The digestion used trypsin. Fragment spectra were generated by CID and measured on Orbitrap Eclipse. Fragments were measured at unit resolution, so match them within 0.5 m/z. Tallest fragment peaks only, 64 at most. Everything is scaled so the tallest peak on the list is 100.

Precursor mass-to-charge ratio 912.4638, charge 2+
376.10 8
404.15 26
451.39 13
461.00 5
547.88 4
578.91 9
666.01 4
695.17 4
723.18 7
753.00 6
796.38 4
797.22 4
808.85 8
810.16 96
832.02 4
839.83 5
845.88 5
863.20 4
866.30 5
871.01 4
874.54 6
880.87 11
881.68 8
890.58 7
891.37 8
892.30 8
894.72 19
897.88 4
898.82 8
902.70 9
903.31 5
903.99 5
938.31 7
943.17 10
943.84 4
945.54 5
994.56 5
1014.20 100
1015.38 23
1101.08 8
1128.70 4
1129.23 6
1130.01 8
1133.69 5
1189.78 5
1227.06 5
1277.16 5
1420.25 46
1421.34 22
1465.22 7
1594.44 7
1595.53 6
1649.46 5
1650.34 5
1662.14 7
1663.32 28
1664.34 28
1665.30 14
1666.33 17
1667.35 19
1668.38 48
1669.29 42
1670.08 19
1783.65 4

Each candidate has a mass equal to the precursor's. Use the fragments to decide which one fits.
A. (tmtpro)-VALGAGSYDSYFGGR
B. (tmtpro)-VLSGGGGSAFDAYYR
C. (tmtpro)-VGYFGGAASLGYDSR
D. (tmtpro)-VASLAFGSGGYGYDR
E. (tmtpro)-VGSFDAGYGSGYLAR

Candidate E, (tmtpro)-VGSFDAGYGSGYLAR. Matching b and y ions: 3 for A, 4 for B, 5 for C, 4 for D and 17 for E.

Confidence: near certain
Ion assignments: 1014.20: y10; 810.16: b5; 1420.25: y14; 404.15: b1; 1015.38: y10+i; 1421.34: y14+i; 943.17: y9; 578.91: y5; 376.10: a1; 723.18: y7; 938.31: b7; 1129.23: y11; 1650.34: b14+i; 1649.46: b14; 461.00: b2; 903.31: precursor-H2O(2+); 863.20: b6-H2O; 695.17: b4; 666.01: y6; 547.88: b3